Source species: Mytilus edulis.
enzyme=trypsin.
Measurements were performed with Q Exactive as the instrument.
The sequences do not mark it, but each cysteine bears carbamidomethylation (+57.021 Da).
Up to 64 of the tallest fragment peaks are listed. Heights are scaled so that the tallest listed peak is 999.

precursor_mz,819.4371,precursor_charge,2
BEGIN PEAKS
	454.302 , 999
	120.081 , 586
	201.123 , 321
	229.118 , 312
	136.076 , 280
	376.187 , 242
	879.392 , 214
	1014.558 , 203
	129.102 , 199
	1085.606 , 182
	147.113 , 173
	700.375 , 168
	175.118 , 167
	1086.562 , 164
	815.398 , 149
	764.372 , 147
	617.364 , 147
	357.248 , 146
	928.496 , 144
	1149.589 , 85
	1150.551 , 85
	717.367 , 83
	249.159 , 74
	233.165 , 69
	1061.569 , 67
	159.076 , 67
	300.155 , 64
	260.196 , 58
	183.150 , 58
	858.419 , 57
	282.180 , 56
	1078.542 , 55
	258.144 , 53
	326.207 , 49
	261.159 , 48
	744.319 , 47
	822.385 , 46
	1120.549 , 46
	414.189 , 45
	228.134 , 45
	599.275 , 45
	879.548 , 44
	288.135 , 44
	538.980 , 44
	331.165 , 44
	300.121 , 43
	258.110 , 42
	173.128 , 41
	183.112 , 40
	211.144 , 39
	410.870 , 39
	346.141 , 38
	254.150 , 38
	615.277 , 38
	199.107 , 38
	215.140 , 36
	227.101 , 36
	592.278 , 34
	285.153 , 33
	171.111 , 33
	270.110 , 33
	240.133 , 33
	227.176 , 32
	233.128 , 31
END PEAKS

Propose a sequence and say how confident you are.
DLFLASM[Oxidation]QVYPPIK [0.99]

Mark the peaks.
120.081: imm. F | 129.102: y1-H2O | 136.076: imm. Y | 147.113: y1 | 159.076: int. AS | 183.150: int. PI-CO | 201.123: a2 | 211.144: int. PI | 228.134: int. QV | 229.118: b2 | 233.165: int. LF-CO | 260.196: y2 | 261.159: int. LF | 357.248: y3 | 376.187: b3 | 454.302: y4 | 617.364: y5 | 1014.558: y9-CH4SO | 1149.589: y10

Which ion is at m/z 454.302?
mz=454.302; ion=y4; description=the last 4 residues (PPIK), charge 1+

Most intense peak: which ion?
Ion: y4. m/z: 454.302. Corresponds to the last 4 residues (PPIK), charge 1+.

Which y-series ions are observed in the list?
y1, y2, y3, y4, y5 and y10.

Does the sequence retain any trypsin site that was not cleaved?
Missed cleavages: none.